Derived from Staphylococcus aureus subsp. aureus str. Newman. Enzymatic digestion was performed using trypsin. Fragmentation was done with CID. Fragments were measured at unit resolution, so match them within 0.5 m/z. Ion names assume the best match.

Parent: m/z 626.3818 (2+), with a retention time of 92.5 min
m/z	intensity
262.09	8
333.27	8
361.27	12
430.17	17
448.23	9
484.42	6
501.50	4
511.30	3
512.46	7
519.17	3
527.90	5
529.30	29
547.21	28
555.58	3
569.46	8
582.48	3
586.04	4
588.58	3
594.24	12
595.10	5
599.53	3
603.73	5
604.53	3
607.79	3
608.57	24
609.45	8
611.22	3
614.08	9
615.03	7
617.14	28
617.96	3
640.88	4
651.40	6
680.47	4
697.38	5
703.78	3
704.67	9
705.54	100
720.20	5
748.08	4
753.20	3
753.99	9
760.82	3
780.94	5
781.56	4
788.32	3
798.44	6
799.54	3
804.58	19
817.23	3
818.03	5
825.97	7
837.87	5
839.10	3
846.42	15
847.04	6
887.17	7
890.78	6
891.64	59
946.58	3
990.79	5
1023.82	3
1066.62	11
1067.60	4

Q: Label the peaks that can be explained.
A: 608.57 -> y6, 705.54 -> y7 +P, 804.58 -> y8 +V, 891.64 -> y9 +S, 990.79 -> y10 +V, 569.46 -> y11(2+) +F, 262.09 -> b3 +GGF, 361.27 -> b4 +V, 448.23 -> b5 +S, 547.21 -> b6 +V, 430.17 -> b5-H2O, 529.30 -> b6-H2O, 333.27 -> a4, 609.45 -> y6 13C

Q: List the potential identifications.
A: GGFVSVPVVIAAK[Label:13C(6)15N(2)] [99%]

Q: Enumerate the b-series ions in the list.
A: b3, b4, b5 and b6.

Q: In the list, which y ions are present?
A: y6, y7, y8, y9, y10 and y11.

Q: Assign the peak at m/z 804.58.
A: The annotation at m/z 804.58 is y8, which stands for the last 8 residues (VPVVIAAK), charge 1+.

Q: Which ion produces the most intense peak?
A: The identity of the m/z 705.54 peak is y7: the last 7 residues (PVVIAAK), charge 1+.